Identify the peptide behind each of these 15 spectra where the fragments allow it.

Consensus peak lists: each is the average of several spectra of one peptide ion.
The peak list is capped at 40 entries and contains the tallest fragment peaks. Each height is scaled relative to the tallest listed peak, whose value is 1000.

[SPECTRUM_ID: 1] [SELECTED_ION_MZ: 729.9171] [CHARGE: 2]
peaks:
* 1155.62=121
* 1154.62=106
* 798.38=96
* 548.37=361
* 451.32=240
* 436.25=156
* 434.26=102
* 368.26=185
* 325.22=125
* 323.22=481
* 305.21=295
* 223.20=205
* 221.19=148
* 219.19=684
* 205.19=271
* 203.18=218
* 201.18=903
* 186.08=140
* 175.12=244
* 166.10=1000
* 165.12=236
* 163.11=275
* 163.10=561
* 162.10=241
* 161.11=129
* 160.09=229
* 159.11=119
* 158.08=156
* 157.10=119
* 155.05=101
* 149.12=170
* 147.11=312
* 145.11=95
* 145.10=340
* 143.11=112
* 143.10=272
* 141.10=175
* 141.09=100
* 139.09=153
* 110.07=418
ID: [iTRAQ8plex]-MC[Carbamidomethyl]TTLPK[iTRAQ8plex] 0.90
Elemental formula: C49[13C]14H111N15[15N]2O17S2
Organism: Escherichia coli
Fragment ions: y1 (451.32), y2 (548.37), b1 (436.25), b4 (798.38), intact tag (305.21)

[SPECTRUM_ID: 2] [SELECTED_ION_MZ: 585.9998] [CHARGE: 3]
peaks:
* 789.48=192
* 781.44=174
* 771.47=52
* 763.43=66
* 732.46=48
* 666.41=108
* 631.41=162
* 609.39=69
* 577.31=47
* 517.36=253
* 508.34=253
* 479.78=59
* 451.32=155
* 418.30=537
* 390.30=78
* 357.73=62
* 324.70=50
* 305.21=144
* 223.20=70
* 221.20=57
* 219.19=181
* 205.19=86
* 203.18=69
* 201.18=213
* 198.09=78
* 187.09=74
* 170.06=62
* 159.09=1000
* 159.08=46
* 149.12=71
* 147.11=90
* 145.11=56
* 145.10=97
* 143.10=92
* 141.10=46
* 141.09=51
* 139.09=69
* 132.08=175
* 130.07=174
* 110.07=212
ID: [iTRAQ8plex]-LVNTGWN[Deamidated]GTGK[iTRAQ8plex] 0.99
Elemental formula: C64[13C]14H126N20[15N]2O23
Organism: Escherichia coli
Fragment ions: y1 (451.32), y2 (508.34), y3 (609.39), y4 (666.41), y5 (781.44), b1 (418.30), b2 (517.36), b3 (631.41), b4 (732.46), b5 (789.48), y4-H2O++ (324.70), y5-H2O (763.43), b5-H2O (771.47), a1 (390.30), internal TG (159.08), Imm-W (159.09), intact tag (305.21)

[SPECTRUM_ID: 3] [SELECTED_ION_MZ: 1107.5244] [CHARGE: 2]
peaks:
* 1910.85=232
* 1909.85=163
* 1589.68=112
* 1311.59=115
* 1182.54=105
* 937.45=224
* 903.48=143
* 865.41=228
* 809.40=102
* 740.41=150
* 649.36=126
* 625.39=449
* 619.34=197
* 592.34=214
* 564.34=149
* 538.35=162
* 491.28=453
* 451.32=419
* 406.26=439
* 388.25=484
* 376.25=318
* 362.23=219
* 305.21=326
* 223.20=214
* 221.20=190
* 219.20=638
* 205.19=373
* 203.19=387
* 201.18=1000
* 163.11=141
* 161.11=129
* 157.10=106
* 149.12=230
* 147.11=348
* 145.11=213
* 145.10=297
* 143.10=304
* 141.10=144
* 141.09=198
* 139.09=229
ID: [iTRAQ8plex]-TWGC[Carbamidomethyl]QMNEYDSSK[iTRAQ8plex] 0.99
Elemental formula: C80[13C]14H144N24[15N]2O31S2
Organism: Escherichia coli
Fragment ions: y1 (451.32), y2 (538.35), y3 (625.39), y4 (740.41), y5 (903.48), b1 (406.26), b2 (592.34), b3 (649.36), b4 (809.40), b5 (937.45), b7 (1182.54), b8 (1311.59), b10 (1589.68), a2 (564.34), intact tag (305.21)

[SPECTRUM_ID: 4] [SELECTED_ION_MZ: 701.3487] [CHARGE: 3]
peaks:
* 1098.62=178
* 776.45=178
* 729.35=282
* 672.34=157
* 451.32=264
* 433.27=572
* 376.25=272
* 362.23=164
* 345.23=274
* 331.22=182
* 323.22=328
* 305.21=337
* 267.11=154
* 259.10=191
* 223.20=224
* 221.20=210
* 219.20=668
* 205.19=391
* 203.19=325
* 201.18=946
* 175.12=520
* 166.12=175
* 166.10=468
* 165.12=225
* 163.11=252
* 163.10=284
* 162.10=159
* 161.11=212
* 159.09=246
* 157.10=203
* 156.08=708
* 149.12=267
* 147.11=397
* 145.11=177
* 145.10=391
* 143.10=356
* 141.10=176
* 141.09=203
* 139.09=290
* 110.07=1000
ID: [iTRAQ8plex]-QPN[Deamidated]GQVWSPQNDDRR 0.85
Elemental formula: C81[13C]7H136N29[15N]O30
Organism: Escherichia coli
Fragment ions: y1 (175.12), y2 (331.22), y2++ (166.12), y12++ (729.35), b1 (433.27), Imm-W (159.09), intact tag (305.21)

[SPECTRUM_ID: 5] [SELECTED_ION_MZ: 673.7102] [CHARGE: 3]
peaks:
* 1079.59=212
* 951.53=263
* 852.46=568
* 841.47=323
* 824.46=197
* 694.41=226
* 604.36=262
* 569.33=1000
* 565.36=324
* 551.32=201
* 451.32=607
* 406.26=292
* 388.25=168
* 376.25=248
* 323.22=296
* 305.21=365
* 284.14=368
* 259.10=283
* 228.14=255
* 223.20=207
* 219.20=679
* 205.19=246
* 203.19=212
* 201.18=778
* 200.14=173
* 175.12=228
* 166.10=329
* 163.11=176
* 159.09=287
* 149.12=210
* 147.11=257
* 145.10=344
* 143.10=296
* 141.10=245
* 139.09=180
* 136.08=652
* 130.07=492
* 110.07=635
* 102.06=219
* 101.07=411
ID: [iTRAQ8plex]-TYPWVQVFENK[iTRAQ8plex] 0.99
Elemental formula: C82[13C]14H143N21[15N]2O24
Organism: Escherichia coli
Fragment ions: y1 (451.32), y2 (565.36), y3 (694.41), y4 (841.47), b1 (406.26), b2 (569.33), b4 (852.46), b5 (951.53), b6 (1079.59), b2-H2O (551.32), a4 (824.46), Imm-Q (101.07), Imm-E (102.06), Imm-Y (136.08), Imm-W (159.09), intact tag (305.21)

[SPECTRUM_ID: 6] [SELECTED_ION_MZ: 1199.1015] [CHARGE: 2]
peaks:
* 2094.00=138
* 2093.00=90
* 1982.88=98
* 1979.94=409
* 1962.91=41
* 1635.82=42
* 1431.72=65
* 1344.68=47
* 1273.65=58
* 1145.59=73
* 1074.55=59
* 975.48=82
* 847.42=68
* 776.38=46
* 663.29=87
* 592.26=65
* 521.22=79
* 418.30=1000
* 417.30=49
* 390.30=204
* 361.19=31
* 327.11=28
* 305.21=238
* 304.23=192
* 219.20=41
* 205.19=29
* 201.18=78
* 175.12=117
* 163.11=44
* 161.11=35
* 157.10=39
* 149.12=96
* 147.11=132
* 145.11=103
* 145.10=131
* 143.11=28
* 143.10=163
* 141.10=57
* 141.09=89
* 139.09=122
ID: [iTRAQ8plex]-LPSC[Carbamidomethyl]GFSAQAVQALAAC[Carbamidomethyl]GER 0.99
Elemental formula: C94[13C]7H165N30[15N]O32S2
Organism: Escherichia coli
Fragment ions: y1 (175.12), y3 (361.19), y4 (521.22), y5 (592.26), y6 (663.29), y7 (776.38), y8 (847.42), y9 (975.48), y10 (1074.55), y11 (1145.59), y12 (1273.65), y13 (1344.68), y14 (1431.72), y16 (1635.82), y19 (1979.94), b1 (418.30), y19-NH3 (1962.91), a1 (390.30), intact tag (305.21)

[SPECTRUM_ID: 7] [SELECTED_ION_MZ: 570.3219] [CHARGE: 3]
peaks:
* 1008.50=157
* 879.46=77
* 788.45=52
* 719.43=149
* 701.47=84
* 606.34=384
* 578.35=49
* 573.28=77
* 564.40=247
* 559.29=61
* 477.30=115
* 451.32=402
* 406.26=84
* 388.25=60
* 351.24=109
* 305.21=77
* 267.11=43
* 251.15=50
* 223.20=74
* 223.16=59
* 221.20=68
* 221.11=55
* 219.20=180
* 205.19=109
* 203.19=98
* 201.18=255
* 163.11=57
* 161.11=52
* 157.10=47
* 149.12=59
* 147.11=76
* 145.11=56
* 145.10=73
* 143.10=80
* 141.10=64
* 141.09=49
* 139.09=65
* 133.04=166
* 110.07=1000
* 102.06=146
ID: [iTRAQ8plex]-TAEIC[Carbamidomethyl]EHLK[iTRAQ8plex] 0.99
Elemental formula: C60[13C]14H125N19[15N]2O22S
Organism: Escherichia coli
Fragment ions: y1 (451.32), y2 (564.40), y3 (701.47), y3++ (351.24), b1 (406.26), b2 (477.30), b3 (606.34), b4 (719.43), b5 (879.46), b6 (1008.50), b7++ (573.28), a3 (578.35), internal HL-CO (223.16), internal HL (251.15), internal EH (267.11), Imm-E (102.06), Imm-H (110.07), Imm-C(cam) (133.04), intact tag (305.21)

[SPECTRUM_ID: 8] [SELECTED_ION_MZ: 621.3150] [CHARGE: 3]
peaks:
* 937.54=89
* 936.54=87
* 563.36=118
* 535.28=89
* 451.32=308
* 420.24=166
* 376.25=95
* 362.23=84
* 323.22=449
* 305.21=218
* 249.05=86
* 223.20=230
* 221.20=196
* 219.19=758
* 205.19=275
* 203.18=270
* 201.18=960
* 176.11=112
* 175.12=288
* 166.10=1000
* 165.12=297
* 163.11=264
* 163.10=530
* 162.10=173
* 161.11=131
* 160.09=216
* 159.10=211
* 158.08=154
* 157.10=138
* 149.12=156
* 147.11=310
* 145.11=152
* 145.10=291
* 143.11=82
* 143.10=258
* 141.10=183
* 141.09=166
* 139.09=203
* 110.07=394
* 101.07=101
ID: [iTRAQ8plex]-NNSAQLEHEATTSR 0.60
Fragment ions: y1 (175.12), y5 (535.28), Imm-Q (101.07), Imm-H (110.07), intact tag (305.21)

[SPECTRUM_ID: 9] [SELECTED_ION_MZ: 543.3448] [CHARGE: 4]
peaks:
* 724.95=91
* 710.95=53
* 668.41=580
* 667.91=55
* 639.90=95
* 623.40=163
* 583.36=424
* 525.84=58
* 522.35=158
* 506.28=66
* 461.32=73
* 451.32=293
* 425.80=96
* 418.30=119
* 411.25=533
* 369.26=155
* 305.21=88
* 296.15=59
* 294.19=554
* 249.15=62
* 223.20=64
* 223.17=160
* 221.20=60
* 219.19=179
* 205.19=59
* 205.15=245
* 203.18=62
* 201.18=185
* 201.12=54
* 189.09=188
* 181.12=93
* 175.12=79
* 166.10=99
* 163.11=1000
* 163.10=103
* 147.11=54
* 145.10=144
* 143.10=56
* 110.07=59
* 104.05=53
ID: [iTRAQ8plex]-K[iTRAQ8plex]IAEDLGLVTAK[iTRAQ8plex] 0.99
Elemental formula: C77[13C]21H172N23[15N]3O27
Organism: Escherichia coli
Fragment ions: y1 (451.32), y2 (522.35), y3 (623.40), b1++ (369.26), b2++ (425.80), b3++ (461.32), b4++ (525.84), b5++ (583.36), b6++ (639.90), b7++ (668.41), b8++ (724.95), intact tag (305.21)

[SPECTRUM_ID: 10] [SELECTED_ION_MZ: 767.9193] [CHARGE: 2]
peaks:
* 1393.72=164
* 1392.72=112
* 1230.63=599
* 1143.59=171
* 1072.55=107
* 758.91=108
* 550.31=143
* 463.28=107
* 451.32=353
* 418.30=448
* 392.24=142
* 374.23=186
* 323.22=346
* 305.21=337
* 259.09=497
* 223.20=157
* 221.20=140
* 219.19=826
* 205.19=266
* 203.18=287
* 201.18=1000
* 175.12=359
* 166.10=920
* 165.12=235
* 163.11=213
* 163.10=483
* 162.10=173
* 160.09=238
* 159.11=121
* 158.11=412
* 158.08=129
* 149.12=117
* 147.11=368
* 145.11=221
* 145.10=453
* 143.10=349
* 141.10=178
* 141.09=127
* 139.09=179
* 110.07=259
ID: [iTRAQ8plex]-SAGANLAC[Carbamidomethyl]PTIR 0.90
Elemental formula: C57[13C]7H111N20[15N]O20S
Organism: Escherichia coli
Fragment ions: y1 (175.12), y10 (1072.55), y11 (1143.59), b1 (392.24), b2 (463.28), parent-H2O++ (758.91), intact tag (305.21)

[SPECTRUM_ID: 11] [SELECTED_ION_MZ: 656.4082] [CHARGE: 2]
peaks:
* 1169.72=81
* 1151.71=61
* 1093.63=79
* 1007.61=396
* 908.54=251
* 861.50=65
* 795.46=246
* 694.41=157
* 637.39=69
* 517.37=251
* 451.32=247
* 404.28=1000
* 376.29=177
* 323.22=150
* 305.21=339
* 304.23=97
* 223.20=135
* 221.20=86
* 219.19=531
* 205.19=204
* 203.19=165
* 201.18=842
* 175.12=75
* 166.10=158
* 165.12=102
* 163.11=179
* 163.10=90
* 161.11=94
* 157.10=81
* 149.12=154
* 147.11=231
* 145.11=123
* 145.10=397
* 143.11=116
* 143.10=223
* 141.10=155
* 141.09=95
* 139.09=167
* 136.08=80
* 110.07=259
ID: [iTRAQ8plex]-VITGGEK[iTRAQ8plex] 0.98
Elemental formula: C44[13C]14H102N14[15N]2O17
Organism: Escherichia coli
Fragment ions: y1 (451.32), y3 (637.39), y4 (694.41), y5 (795.46), y6 (908.54), b1 (404.28), b2 (517.37), b6 (861.50), a1 (376.29), intact tag (305.21)

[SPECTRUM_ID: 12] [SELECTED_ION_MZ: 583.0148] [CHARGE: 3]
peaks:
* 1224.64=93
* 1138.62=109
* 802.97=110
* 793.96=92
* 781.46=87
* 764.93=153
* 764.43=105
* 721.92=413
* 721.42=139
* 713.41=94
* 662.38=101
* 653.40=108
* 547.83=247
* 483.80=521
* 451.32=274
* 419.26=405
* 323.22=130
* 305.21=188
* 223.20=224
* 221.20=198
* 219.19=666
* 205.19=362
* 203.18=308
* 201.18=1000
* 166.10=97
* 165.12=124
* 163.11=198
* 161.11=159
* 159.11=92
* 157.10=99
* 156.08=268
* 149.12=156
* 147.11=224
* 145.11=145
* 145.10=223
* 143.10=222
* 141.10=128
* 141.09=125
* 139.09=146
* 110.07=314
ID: [iTRAQ8plex]-NK[iTRAQ8plex]DQAMK[iTRAQ8plex] 0.99
Elemental formula: C54[13C]21H131N20[15N]3O21S
Organism: Escherichia coli
Fragment ions: y1 (451.32), y3 (653.40), y4 (781.46), b1 (419.26), b3++ (483.80), b4++ (547.83), y4-NH3 (764.43), intact tag (305.21)

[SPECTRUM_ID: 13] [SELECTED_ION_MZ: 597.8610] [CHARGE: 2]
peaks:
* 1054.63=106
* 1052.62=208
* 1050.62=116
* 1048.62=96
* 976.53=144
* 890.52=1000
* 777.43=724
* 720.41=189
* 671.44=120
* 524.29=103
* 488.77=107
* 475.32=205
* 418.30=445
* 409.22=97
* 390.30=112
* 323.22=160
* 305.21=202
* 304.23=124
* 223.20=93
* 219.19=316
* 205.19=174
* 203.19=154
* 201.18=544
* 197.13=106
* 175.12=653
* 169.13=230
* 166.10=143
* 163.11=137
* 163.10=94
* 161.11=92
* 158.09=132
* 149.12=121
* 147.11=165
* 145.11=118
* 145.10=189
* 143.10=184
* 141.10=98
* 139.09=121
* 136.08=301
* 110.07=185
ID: [iTRAQ8plex]-LGPVYSVR 0.99
Elemental formula: C48[13C]7H91N14[15N]O14
Organism: Escherichia coli
Fragment ions: y1 (175.12), y4 (524.29), y6 (720.41), y7 (777.43), b1 (418.30), b2 (475.32), b4 (671.44), y1-NH3 (158.09), a1 (390.30), Imm-Y (136.08), intact tag (305.21)

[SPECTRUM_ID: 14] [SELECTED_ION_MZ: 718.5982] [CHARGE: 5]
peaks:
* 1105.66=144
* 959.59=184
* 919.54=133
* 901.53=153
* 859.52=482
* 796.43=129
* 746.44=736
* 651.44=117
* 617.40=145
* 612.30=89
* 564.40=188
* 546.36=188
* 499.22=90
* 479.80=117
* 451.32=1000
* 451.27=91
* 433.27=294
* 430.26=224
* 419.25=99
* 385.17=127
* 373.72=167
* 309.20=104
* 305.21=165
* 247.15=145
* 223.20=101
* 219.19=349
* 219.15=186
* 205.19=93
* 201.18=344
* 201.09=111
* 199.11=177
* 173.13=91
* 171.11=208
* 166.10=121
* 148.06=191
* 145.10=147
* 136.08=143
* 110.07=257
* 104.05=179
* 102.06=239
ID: [iTRAQ8plex]-QIAEIVFVPTGENLAIIEHTDVDESLK[iTRAQ8plex] 0.90
Elemental formula: C147[13C]14H262N38[15N]2O51
Organism: Escherichia coli
Fragment ions: y1 (451.32), y2 (564.40), y3 (651.44), b1 (433.27), b2 (546.36), b3 (617.40), b4 (746.44), b5 (859.52), b7 (1105.66), internal PT-CO (171.11), internal PT (199.11), internal AE (201.09), internal VF-CO (219.15), internal VF (247.15), internal PTGE (385.17), internal PTGEN (499.22), internal PTGENL (612.30), Imm-E (102.06), Imm-H (110.07), intact tag (305.21)

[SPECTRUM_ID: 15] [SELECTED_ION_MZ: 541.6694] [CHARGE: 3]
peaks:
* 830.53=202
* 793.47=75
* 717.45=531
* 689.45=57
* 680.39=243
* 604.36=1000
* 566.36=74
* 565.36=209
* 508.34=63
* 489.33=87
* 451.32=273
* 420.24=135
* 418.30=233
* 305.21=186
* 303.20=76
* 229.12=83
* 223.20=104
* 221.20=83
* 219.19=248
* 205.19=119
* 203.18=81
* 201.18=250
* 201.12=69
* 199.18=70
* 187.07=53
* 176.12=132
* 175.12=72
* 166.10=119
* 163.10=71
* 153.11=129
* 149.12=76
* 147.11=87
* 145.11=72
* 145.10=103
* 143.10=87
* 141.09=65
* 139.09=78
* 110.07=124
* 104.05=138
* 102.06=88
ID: [iTRAQ8plex]-LADLLLDNK[iTRAQ8plex] 0.99
Elemental formula: C59[13C]14H127N17[15N]2O21
Organism: Escherichia coli
Fragment ions: y1 (451.32), y2 (565.36), y3 (680.39), y4 (793.47), b1 (418.30), b2 (489.33), b3 (604.36), b4 (717.45), b5 (830.53), a4 (689.45), internal AD (187.07), internal DL-CO (201.12), internal DL (229.12), intact tag (305.21)

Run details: organism=Escherichia coli. The peptide ions were fragmented by HCD.